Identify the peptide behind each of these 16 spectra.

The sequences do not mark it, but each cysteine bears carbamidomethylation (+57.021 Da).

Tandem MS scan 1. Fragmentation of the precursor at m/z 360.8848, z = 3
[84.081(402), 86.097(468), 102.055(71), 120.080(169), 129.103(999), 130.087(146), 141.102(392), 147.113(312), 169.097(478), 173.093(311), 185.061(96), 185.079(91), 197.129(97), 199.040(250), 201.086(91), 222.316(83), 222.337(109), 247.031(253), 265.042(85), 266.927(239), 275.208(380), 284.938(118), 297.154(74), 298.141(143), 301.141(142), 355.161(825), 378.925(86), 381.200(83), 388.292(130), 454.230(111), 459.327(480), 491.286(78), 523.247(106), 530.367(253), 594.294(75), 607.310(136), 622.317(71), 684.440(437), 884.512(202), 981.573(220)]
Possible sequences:
#1 VPAEGPAALKK (very strong)
Assignments:
[84.081(402) (immonium K-17), 86.097(468) (immonium L/I), 102.055(71) (immonium E), 120.080(169) (?), 129.103(999) (y1-18), 130.087(146) (y1-17), 141.102(392) (?), 147.113(312) (y1), 169.097(478) (?), 173.093(311) (?), 185.061(96) (?), 185.079(91) (?), 197.129(97) (b2), 199.040(250) (?), 201.086(91) (?), 222.316(83) (?), 222.337(109) (?), 247.031(253) (?), 265.042(85) (?), 266.927(239) (?), 275.208(380) (y2), 284.938(118) (?), 297.154(74) (internal GPAA), 298.141(143) (internal PAE), 301.141(142) (?), 355.161(825) (internal PAEG), 378.925(86) (?), 381.200(83) (?), 388.292(130) (y3), 454.230(111) (b5), 459.327(480) (y4), 491.286(78) (y10^2), 523.247(106) (internal PAEGPA), 530.367(253) (y5), 594.294(75) (?), 607.310(136) (?), 622.317(71) (b7), 684.440(437) (y7), 884.512(202) (y9), 981.573(220) (y10)]

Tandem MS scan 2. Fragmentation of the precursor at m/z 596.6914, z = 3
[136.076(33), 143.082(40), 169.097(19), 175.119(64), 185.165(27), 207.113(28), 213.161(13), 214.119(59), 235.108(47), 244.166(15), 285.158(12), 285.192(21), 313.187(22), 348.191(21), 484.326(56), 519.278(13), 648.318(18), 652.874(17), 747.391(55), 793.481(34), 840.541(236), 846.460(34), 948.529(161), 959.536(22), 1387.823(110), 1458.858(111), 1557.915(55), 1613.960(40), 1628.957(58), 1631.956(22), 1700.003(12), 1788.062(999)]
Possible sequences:
#1 AAAVAPRPVDSLRPIVR (strong)
Assignments:
[136.076(33) (?), 143.082(40) (b2), 169.097(19) (internal AP), 175.119(64) (y1), 185.165(27) (internal IV-28), 207.113(28) (?), 213.161(13) (internal IV), 214.119(59) (b3), 235.108(47) (?), 244.166(15) (?), 285.158(12) (?), 285.192(21) (a4), 313.187(22) (b4), 348.191(21) (?), 484.326(56) (y4), 519.278(13) (?), 648.318(18) (?), 652.874(17) (b13^2), 747.391(55) (?), 793.481(34) (?), 840.541(236) (y7), 846.460(34) (?), 948.529(161) (b10), 959.536(22) (?), 1387.823(110) (y12-17), 1458.858(111) (y13-17), 1557.915(55) (y14-17), 1613.960(40) (b16), 1628.957(58) (y15-17), 1631.956(22) (?), 1700.003(12) (y16-17), 1788.062(999) (precursor)]

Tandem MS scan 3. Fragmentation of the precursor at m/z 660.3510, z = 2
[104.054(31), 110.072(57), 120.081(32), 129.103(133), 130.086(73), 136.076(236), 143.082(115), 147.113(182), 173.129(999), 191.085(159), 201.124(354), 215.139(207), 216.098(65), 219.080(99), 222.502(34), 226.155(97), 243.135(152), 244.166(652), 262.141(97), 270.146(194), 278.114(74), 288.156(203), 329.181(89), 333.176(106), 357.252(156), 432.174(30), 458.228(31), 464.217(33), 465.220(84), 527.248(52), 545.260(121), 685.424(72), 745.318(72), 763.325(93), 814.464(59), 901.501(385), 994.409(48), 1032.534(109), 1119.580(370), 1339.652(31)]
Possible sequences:
#1 SLSMSESQIIPK (strong)
Assignments:
[104.054(31) (immonium M), 110.072(57) (?), 120.081(32) (?), 129.103(133) (y1-18), 130.086(73) (y1-17), 136.076(236) (?), 143.082(115) (?), 147.113(182) (y1), 173.129(999) (a2), 191.085(159) (internal SM-28), 201.124(354) (b2), 215.139(207) (?), 216.098(65) (internal SQ), 219.080(99) (internal SM), 222.502(34) (?), 226.155(97) (y2-18), 243.135(152) (?), 244.166(652) (y2), 262.141(97) (?), 270.146(194) (b3-18), 278.114(74) (?), 288.156(203) (b3), 329.181(89) (internal SQI), 333.176(106) (?), 357.252(156) (y3), 432.174(30) (internal SESQ), 458.228(31) (internal ESQI), 464.217(33) (?), 465.220(84) (?), 527.248(52) (?), 545.260(121) (?), 685.424(72) (y6), 745.318(72) (?), 763.325(93) (?), 814.464(59) (y7), 901.501(385) (y8), 994.409(48) (?), 1032.534(109) (y9), 1119.580(370) (y10), 1339.652(31) (?)]

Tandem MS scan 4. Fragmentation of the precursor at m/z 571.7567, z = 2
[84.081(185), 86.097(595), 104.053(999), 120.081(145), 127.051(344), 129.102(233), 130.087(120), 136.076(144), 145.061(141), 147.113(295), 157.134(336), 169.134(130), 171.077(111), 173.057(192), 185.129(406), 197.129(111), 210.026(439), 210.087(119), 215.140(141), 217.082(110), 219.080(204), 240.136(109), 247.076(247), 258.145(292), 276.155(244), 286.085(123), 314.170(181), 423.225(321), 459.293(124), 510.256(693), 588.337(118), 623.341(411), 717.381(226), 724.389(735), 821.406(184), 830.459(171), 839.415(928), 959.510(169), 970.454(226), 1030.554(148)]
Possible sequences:
#1 GDMDTLSFEK (very strong)
Assignments:
[84.081(185) (immonium K-17), 86.097(595) (immonium L/I), 104.053(999) (immonium M), 120.081(145) (immonium F), 127.051(344) (?), 129.102(233) (y1-18), 130.087(120) (y1-17), 136.076(144) (?), 145.061(141) (a2), 147.113(295) (y1), 157.134(336) (?), 169.134(130) (?), 171.077(111) (?), 173.057(192) (b2), 185.129(406) (?), 197.129(111) (internal TL-18), 210.026(439) (?), 210.087(119) (?), 215.140(141) (internal TL), 217.082(110) (internal DT), 219.080(204) (internal DM-28), 240.136(109) (?), 247.076(247) (internal DM), 258.145(292) (y2-18), 276.155(244) (y2), 286.085(123) (b3-18), 314.170(181) (?), 423.225(321) (y3), 459.293(124) (?), 510.256(693) (y4), 588.337(118) (?), 623.341(411) (y5), 717.381(226) (?), 724.389(735) (y6), 821.406(184) (y7-18), 830.459(171) (?), 839.415(928) (y7), 959.510(169) (?), 970.454(226) (y8), 1030.554(148) (?)]

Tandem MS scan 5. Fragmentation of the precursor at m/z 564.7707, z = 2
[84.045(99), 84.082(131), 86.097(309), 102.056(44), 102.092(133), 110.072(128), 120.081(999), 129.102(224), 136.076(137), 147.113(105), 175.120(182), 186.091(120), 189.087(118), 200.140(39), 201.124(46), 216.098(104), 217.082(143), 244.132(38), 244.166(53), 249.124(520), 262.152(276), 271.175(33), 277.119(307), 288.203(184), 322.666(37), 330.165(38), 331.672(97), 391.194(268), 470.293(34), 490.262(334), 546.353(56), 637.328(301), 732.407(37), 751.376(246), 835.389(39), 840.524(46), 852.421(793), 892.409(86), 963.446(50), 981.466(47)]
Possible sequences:
#1 FETNFVESR (very strong)
Assignments:
[84.045(99) (immonium E-18), 84.082(131) (?), 86.097(309) (?), 102.056(44) (immonium E), 102.092(133) (?), 110.072(128) (?), 120.081(999) (immonium F), 129.102(224) (?), 136.076(137) (?), 147.113(105) (?), 175.120(182) (y1), 186.091(120) (?), 189.087(118) (internal ES-28), 200.140(39) (?), 201.124(46) (?), 216.098(104) (internal TN), 217.082(143) (internal ES), 244.132(38) (?), 244.166(53) (?), 249.124(520) (a2), 262.152(276) (y2), 271.175(33) (?), 277.119(307) (b2), 288.203(184) (?), 322.666(37) (?), 330.165(38) (?), 331.672(97) (?), 391.194(268) (y3), 470.293(34) (?), 490.262(334) (y4), 546.353(56) (?), 637.328(301) (y5), 732.407(37) (?), 751.376(246) (y6), 835.389(39) (y7-17), 840.524(46) (?), 852.421(793) (y7), 892.409(86) (?), 963.446(50) (y8-18), 981.466(47) (y8)]

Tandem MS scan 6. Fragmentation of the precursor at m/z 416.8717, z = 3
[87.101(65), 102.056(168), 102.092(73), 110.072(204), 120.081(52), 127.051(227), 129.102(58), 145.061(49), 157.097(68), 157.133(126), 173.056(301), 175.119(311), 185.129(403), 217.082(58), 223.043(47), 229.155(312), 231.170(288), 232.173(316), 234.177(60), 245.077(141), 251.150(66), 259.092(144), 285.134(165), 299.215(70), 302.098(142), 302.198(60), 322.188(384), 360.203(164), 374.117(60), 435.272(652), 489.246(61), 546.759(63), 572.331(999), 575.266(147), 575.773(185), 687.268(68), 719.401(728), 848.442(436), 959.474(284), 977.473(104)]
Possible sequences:
#1 VGDEEFHLFR (very strong)
Assignments:
[87.101(65) (?), 102.056(168) (immonium E), 102.092(73) (?), 110.072(204) (immonium H), 120.081(52) (immonium F), 127.051(227) (?), 129.102(58) (a2), 145.061(49) (internal GD-28), 157.097(68) (b2), 157.133(126) (?), 173.056(301) (internal GD), 175.119(311) (y1), 185.129(403) (?), 217.082(58) (internal DE-28), 223.043(47) (?), 229.155(312) (?), 231.170(288) (?), 232.173(316) (?), 234.177(60) (?), 245.077(141) (internal DE), 251.150(66) (internal HL), 259.092(144) (internal EE), 285.134(165) (internal FH), 299.215(70) (?), 302.098(142) (internal GDE), 302.198(60) (?), 322.188(384) (y2), 360.203(164) (y5^2), 374.117(60) (internal DEE), 435.272(652) (y3), 489.246(61) (y7^2), 546.759(63) (y8^2), 572.331(999) (y4), 575.266(147) (y9^2), 575.773(185) (y9^2 isotope), 687.268(68) (?), 719.401(728) (y5), 848.442(436) (y6), 959.474(284) (y7-18), 977.473(104) (?)]

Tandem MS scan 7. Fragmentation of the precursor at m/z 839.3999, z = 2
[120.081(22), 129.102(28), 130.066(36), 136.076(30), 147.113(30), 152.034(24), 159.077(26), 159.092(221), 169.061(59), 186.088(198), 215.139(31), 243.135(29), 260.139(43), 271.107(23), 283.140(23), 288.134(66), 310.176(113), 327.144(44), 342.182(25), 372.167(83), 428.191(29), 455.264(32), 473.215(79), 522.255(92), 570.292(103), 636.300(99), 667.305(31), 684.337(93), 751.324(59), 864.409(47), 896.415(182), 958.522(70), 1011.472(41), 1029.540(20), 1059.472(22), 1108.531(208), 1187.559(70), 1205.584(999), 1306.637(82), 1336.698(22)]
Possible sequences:
#1 GQWTPPFIDNPDYK (very strong)
Assignments:
[120.081(22) (immonium F), 129.102(28) (y1-18), 130.066(36) (?), 136.076(30) (immonium Y), 147.113(30) (y1), 152.034(24) (?), 159.077(26) (?), 159.092(221) (immonium W), 169.061(59) (b2-17), 186.088(198) (b2), 215.139(31) (?), 243.135(29) (?), 260.139(43) (internal WT-28), 271.107(23) (?), 283.140(23) (?), 288.134(66) (internal WT), 310.176(113) (y2), 327.144(44) (?), 342.182(25) (internal PPF), 372.167(83) (b3), 428.191(29) (?), 455.264(32) (internal PPFI), 473.215(79) (b4), 522.255(92) (y4), 570.292(103) (internal PPFID), 636.300(99) (y5), 667.305(31) (?), 684.337(93) (internal PPFIDN), 751.324(59) (y6), 864.409(47) (y7), 896.415(182) (?), 958.522(70) (?), 1011.472(41) (y8), 1029.540(20) (?), 1059.472(22) (?), 1108.531(208) (y9), 1187.559(70) (?), 1205.584(999) (y10), 1306.637(82) (y11), 1336.698(22) (?)]

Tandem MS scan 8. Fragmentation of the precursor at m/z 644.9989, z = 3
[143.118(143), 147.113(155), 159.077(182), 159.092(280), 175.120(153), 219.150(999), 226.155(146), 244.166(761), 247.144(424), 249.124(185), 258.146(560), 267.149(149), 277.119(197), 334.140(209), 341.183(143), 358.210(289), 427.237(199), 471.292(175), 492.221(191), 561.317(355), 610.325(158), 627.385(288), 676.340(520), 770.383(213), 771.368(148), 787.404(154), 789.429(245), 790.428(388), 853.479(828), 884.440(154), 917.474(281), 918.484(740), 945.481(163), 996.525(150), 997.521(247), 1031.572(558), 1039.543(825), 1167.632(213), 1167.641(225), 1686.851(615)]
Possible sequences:
#1 VFFEGWKGEPEGVLNPK (very strong)
Assignments:
[143.118(143) (?), 147.113(155) (y1), 159.077(182) (?), 159.092(280) (immonium W), 175.120(153) (?), 219.150(999) (a2), 226.155(146) (y2-18), 244.166(761) (y2), 247.144(424) (b2), 249.124(185) (internal FE-28), 258.146(560) (?), 267.149(149) (?), 277.119(197) (internal FE), 334.140(209) (internal FEG), 341.183(143) (y3-17), 358.210(289) (y3), 427.237(199) (?), 471.292(175) (y4), 492.221(191) (?), 561.317(355) (?), 610.325(158) (internal PEGVLN), 627.385(288) (y6), 676.340(520) (?), 770.383(213) (?), 771.368(148) (?), 787.404(154) (?), 789.429(245) (?), 790.428(388) (?), 853.479(828) (y8), 884.440(154) (?), 917.474(281) (?), 918.484(740) (?), 945.481(163) (?), 996.525(150) (?), 997.521(247) (?), 1031.572(558) (?), 1039.543(825) (y10), 1167.632(213) (y11), 1167.641(225) (?), 1686.851(615) (y15)]

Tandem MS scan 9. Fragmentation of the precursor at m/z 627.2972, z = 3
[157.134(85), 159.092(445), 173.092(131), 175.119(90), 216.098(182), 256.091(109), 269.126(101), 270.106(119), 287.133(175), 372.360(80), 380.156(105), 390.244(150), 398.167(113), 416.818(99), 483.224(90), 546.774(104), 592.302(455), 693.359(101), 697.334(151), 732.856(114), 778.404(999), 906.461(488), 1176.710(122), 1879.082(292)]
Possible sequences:
#1 EASQAATEWQSVSDSKR (very strong)
Assignments:
[157.134(85) (?), 159.092(445) (immonium W), 173.092(131) (a2), 175.119(90) (y1), 216.098(182) (internal SQ), 256.091(109) (?), 269.126(101) (internal ASQ-18), 270.106(119) (b3-18), 287.133(175) (internal ASQ), 372.360(80) (?), 380.156(105) (?), 390.244(150) (y3), 398.167(113) (b4-18), 416.818(99) (?), 483.224(90) (?), 546.774(104) (y9^2), 592.302(455) (y5), 693.359(101) (?), 697.334(151) (y12^2), 732.856(114) (y13^2), 778.404(999) (y7), 906.461(488) (y8), 1176.710(122) (?), 1879.082(292) (?)]

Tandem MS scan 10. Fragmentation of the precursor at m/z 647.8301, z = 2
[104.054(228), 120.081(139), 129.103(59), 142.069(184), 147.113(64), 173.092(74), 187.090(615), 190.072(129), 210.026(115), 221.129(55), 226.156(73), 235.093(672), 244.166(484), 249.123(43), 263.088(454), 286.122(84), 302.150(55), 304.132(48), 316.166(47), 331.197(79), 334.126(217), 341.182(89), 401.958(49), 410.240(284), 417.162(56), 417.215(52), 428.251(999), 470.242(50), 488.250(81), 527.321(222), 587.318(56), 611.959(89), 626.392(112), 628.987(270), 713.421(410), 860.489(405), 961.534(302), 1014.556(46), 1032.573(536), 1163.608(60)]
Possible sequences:
#1 MMATFSVVPSPK (very strong)
Assignments:
[104.054(228) (immonium M), 120.081(139) (immonium F), 129.103(59) (y1-18), 142.069(184) (?), 147.113(64) (y1), 173.092(74) (internal AT), 187.090(615) (?), 190.072(129) (?), 210.026(115) (?), 221.129(55) (internal TF-28), 226.156(73) (y2-18), 235.093(672) (a2), 244.166(484) (y2), 249.123(43) (internal TF), 263.088(454) (b2), 286.122(84) (internal MAT-18), 302.150(55) (?), 304.132(48) (internal MAT), 316.166(47) (?), 331.197(79) (y3), 334.126(217) (b3), 341.182(89) (?), 401.958(49) (?), 410.240(284) (y4-18), 417.162(56) (b4-18), 417.215(52) (?), 428.251(999) (y4), 470.242(50) (?), 488.250(81) (?), 527.321(222) (y5), 587.318(56) (?), 611.959(89) (?), 626.392(112) (y6), 628.987(270) (?), 713.421(410) (y7), 860.489(405) (y8), 961.534(302) (y9), 1014.556(46) (y10-18), 1032.573(536) (y10), 1163.608(60) (y11)]

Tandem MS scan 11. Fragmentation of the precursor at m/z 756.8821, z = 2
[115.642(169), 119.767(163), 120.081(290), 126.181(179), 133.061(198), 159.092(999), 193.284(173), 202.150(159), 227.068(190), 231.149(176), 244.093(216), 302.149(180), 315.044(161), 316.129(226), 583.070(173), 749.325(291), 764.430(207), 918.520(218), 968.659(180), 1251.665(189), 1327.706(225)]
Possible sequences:
#1 KVEFLFPGFWEN (strong)
Assignments:
[115.642(169) (?), 119.767(163) (?), 120.081(290) (immonium F), 126.181(179) (?), 133.061(198) (y1), 159.092(999) (immonium W), 193.284(173) (?), 202.150(159) (?), 227.068(190) (?), 231.149(176) (?), 244.093(216) (y2-18), 302.149(180) (internal FPG), 315.044(161) (?), 316.129(226) (internal WE), 583.070(173) (?), 749.325(291) (y6), 764.430(207) (b6), 918.520(218) (b8), 968.659(180) (?), 1251.665(189) (b10), 1327.706(225) (?)]

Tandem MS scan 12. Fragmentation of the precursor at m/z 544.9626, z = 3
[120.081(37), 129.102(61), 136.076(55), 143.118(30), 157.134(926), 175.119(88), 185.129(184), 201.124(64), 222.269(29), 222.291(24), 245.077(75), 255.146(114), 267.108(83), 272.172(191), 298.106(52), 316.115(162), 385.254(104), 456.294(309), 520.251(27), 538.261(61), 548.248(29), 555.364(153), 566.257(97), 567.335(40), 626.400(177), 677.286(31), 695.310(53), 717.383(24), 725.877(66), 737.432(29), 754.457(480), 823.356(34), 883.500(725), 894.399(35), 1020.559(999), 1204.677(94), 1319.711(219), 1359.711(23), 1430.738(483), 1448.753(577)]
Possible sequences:
#1 AIEDALHEQAVALPR (very strong)
Assignments:
[120.081(37) (?), 129.102(61) (?), 136.076(55) (?), 143.118(30) (?), 157.134(926) (a2), 175.119(88) (y1), 185.129(184) (b2), 201.124(64) (?), 222.269(29) (?), 222.291(24) (?), 245.077(75) (internal ED), 255.146(114) (y2-17), 267.108(83) (internal HE), 272.172(191) (y2), 298.106(52) (internal EDA-18), 316.115(162) (internal EDA), 385.254(104) (y3), 456.294(309) (y4), 520.251(27) (?), 538.261(61) (?), 548.248(29) (?), 555.364(153) (y5), 566.257(97) (?), 567.335(40) (?), 626.400(177) (y6), 677.286(31) (?), 695.310(53) (?), 717.383(24) (?), 725.877(66) (?), 737.432(29) (y7-17), 754.457(480) (y7), 823.356(34) (?), 883.500(725) (y8), 894.399(35) (?), 1020.559(999) (y9), 1204.677(94) (y11), 1319.711(219) (y12), 1359.711(23) (?), 1430.738(483) (y13-18), 1448.753(577) (y13)]

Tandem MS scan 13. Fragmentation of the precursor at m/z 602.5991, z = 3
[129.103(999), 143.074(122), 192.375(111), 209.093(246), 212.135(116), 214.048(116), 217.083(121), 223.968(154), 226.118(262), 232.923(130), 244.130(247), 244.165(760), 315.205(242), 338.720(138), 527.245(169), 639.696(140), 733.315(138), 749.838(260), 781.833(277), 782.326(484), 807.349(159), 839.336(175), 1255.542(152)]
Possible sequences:
#1 KDPDAM[Oxidation]ETDNKDDAPK (strong)
Assignments:
[129.103(999) (y1-18), 143.074(122) (?), 192.375(111) (?), 209.093(246) (?), 212.135(116) (?), 214.048(116) (?), 217.083(121) (?), 223.968(154) (?), 226.118(262) (b2-18), 232.923(130) (?), 244.130(247) (b2), 244.165(760) (y2), 315.205(242) (y3), 338.720(138) (?), 527.245(169) (b5), 639.696(140) (?), 733.315(138) (y13^2), 749.838(260) (?), 781.833(277) (b14^2), 782.326(484) (?), 807.349(159) (y15-64^2), 839.336(175) (y15^2), 1255.542(152) (?)]

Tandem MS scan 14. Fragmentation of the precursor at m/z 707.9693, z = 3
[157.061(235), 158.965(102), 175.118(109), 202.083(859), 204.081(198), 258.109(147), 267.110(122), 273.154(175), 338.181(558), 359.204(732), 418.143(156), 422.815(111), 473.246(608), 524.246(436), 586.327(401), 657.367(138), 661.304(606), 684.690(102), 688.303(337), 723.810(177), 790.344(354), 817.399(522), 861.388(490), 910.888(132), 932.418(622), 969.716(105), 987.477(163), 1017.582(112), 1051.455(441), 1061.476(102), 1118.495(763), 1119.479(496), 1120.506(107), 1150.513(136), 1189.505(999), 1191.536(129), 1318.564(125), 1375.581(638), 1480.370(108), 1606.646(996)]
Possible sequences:
#1 GASSGGVCAGEAGEAAEHGEYR (very strong)
Assignments:
[157.061(235) (?), 158.965(102) (?), 175.118(109) (y1), 202.083(859) (internal SGG), 204.081(198) (?), 258.109(147) (internal AGE), 267.110(122) (internal EH), 273.154(175) (?), 338.181(558) (y2), 359.204(732) (?), 418.143(156) (?), 422.815(111) (?), 473.246(608) (?), 524.246(436) (y4), 586.327(401) (?), 657.367(138) (?), 661.304(606) (y5), 684.690(102) (?), 688.303(337) (y13^2), 723.810(177) (y14^2), 790.344(354) (y6), 817.399(522) (?), 861.388(490) (y7), 910.888(132) (?), 932.418(622) (y8), 969.716(105) (?), 987.477(163) (?), 1017.582(112) (?), 1051.455(441) (?), 1061.476(102) (y9), 1118.495(763) (y10), 1119.479(496) (?), 1120.506(107) (?), 1150.513(136) (?), 1189.505(999) (y11), 1191.536(129) (?), 1318.564(125) (y12), 1375.581(638) (y13), 1480.370(108) (?), 1606.646(996) (y15)]

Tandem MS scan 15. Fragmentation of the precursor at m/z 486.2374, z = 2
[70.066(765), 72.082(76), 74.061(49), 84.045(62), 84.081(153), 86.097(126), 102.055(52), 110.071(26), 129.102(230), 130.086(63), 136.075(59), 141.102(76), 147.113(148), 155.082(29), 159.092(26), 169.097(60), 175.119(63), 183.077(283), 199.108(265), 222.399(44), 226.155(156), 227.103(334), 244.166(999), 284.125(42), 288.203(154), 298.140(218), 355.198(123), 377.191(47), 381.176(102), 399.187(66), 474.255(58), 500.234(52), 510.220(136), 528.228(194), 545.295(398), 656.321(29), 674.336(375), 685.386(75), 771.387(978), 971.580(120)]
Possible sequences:
#1 [Acetyl]-SAPEATEPK (very strong)
Assignments:
[70.066(765) (immonium P), 72.082(76) (?), 74.061(49) (immonium T), 84.045(62) (immonium E-18), 84.081(153) (immonium K-17), 86.097(126) (?), 102.055(52) (a1), 110.071(26) (?), 129.102(230) (y1-18), 130.086(63) (y1-17), 136.075(59) (?), 141.102(76) (internal AP-28), 147.113(148) (y1), 155.082(29) (?), 159.092(26) (?), 169.097(60) (internal AP), 175.119(63) (?), 183.077(283) (b2-18), 199.108(265) (internal PE-28), 222.399(44) (?), 226.155(156) (y2-18), 227.103(334) (internal PE), 244.166(999) (y2), 284.125(42) (?), 288.203(154) (?), 298.140(218) (b3), 355.198(123) (y3-18), 377.191(47) (y7-18^2), 381.176(102) (?), 399.187(66) (internal PEAT), 474.255(58) (y4), 500.234(52) (?), 510.220(136) (?), 528.228(194) (internal PEATE), 545.295(398) (y5), 656.321(29) (y6-18), 674.336(375) (y6), 685.386(75) (?), 771.387(978) (y7), 971.580(120) (?)]

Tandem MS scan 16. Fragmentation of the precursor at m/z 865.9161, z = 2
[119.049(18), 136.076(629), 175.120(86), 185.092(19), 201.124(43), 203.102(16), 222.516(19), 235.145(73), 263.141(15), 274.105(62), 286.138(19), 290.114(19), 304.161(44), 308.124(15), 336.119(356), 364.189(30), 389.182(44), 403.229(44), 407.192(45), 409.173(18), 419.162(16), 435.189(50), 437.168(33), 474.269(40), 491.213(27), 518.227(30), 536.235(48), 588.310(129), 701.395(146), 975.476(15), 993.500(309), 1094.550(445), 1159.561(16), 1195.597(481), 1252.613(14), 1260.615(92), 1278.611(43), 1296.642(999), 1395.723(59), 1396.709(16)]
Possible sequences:
#1 GDYVTTTEYLNAVER (very strong)
Assignments:
[119.049(18) (?), 136.076(629) (immonium Y), 175.120(86) (y1), 185.092(19) (internal TT-18), 201.124(43) (internal VT), 203.102(16) (internal TT), 222.516(19) (?), 235.145(73) (internal YV-28), 263.141(15) (internal YV), 274.105(62) (?), 286.138(19) (?), 290.114(19) (?), 304.161(44) (y2), 308.124(15) (a3), 336.119(356) (b3), 364.189(30) (internal YVT), 389.182(44) (?), 403.229(44) (y3), 407.192(45) (a4), 409.173(18) (?), 419.162(16) (?), 435.189(50) (b4), 437.168(33) (?), 474.269(40) (y4), 491.213(27) (?), 518.227(30) (b5-18), 536.235(48) (b5), 588.310(129) (y5), 701.395(146) (y6), 975.476(15) (?), 993.500(309) (y8), 1094.550(445) (y9), 1159.561(16) (?), 1195.597(481) (y10), 1252.613(14) (?), 1260.615(92) (?), 1278.611(43) (?), 1296.642(999) (y11), 1395.723(59) (y12), 1396.709(16) (?)]

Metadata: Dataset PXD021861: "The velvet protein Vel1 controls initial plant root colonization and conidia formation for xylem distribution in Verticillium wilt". The biological material was derived from Verticillium dahliae JR2. The study characterises the four velvet proteins of the plant-pathogenic fungus Verticillium dahliae (Vel1, Vel2, Vel3, Vos1) in development, secondary metabolism and tomato infection. For the proteomics part, GFP-tagged velvet proteins were affinity-purified from vegetative mycelium with GFP-Trap beads and compared with free GFP and wild-type controls to find interaction partners. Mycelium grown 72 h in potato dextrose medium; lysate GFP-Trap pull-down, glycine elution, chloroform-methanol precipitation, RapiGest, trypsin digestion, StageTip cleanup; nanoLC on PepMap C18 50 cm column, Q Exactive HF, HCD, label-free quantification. The proteins were cleaved with trypsin. Acquired on Q Exactive HF. Fragments with a clear isotope pattern were recalculated as singly charged ions.